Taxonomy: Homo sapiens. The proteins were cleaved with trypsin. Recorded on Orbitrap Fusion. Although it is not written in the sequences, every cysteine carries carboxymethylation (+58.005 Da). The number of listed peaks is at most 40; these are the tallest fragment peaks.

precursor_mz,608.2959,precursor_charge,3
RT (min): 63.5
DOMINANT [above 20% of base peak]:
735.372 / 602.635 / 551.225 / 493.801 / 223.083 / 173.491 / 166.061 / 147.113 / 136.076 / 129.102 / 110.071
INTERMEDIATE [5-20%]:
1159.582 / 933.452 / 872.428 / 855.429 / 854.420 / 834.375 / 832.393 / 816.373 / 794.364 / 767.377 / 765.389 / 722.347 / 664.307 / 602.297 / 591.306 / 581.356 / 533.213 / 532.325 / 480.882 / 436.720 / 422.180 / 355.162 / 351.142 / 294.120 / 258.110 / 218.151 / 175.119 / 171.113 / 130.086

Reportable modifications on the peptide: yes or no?
Yes, specifically formylation on the N-terminus.

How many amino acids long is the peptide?
17 amino acid residues.

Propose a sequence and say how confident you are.
1. [+27.9949]-HGAGAEISTVHPEQYAK, 0.85

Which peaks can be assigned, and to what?
147.113: y1, 218.151: y2, 735.372: y6, 872.428: y7, 436.720: y7 2+, 1159.582: y10, 765.389: y14 2+, 166.061: b1, 223.083: b2, 294.120: b3, 351.142: b4, 422.180: b5, 551.225: b6, 664.307: b7, 129.102: y1-H2O, 130.086: y1-NH3, 854.420: y7-H2O, 533.213: b6-H2O, 834.375: b9-H2O, 933.452: b10-H2O, 794.364: b15-H2O 2+, 602.297: prec-H2O 3+, 258.110: internal EQ, 355.162: internal PEQ, 110.071: H immonium, 136.076: Y immonium, 602.635: prec-H2O 3+ isotope

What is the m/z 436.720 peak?
m/z 436.720 is assigned as y7 2+, that is, the last 7 residues (HPEQYAK), charge 2+.

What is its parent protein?
Phosphatidylinositol 5-phosphate 4-kinase type-2 gamma (PIP4K2C, Q8TBX8), residues 394 to 410.

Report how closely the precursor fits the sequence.
Taking 608.2955 as the calculated m/z, the error equals +0.7 ppm.

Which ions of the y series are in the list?
y1, y2, y6, y7, y10 and y14.